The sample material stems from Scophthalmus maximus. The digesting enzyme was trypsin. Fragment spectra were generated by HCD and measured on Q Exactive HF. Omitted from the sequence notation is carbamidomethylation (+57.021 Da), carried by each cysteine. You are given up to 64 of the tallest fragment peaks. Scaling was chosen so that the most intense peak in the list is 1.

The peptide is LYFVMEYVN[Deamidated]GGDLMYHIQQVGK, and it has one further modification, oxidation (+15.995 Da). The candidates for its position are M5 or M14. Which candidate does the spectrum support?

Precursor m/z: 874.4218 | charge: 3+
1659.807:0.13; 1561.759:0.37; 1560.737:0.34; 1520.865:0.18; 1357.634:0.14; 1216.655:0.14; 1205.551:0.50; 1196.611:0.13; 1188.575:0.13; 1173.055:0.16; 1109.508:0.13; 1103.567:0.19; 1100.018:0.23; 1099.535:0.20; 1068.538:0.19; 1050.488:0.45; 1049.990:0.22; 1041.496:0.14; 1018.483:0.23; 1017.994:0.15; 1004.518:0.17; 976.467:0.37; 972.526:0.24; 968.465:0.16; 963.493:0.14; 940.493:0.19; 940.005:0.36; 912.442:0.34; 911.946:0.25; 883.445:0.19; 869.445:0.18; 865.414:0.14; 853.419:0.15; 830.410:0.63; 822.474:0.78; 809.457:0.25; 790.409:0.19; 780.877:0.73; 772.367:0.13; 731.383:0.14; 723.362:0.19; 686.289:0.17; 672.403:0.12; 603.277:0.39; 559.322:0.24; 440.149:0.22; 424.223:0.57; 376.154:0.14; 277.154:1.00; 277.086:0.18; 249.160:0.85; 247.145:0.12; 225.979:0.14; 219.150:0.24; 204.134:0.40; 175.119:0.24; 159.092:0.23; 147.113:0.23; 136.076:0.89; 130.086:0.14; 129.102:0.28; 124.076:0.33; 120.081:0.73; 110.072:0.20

On the basis of y14^2+ at 780.877, y15^2+ at 830.410 and y17^2+ at 976.467, the site that fits is M5, not M14. The position is M5, as in LYFVM[Oxidation]EYVN[Deamidated]GGDLMYHIQQVGK.

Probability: 99%
Peaks accounted for:
ion	m/z
Imm-H	110.07
Imm-F	120.08
y1-18	129.10
y1-17	130.09
Imm-Y	136.08
y1	147.11
y2	204.13
int FV-28	219.15
int FV	247.15
a2	249.16
int M[Oxidation]E	277.09
b2	277.15
int VM[Oxidation]E	376.15
b3	424.22
int M[Oxidation]EY	440.15
y5	559.32
y6	672.40
y13^2+	723.36
y14-17^2+	772.37
y14^2+	780.88
y7	809.46
y15^2+	830.41
y16^2+	911.95
y16^2+ iso1	912.44
y8	972.53
y17^2+	976.47
y18^2+	1049.99
y18^2+ iso1	1050.49
y19^2+	1099.54
y9	1103.57
y20^2+	1173.06
y10	1216.66
y14	1560.74
y15	1659.81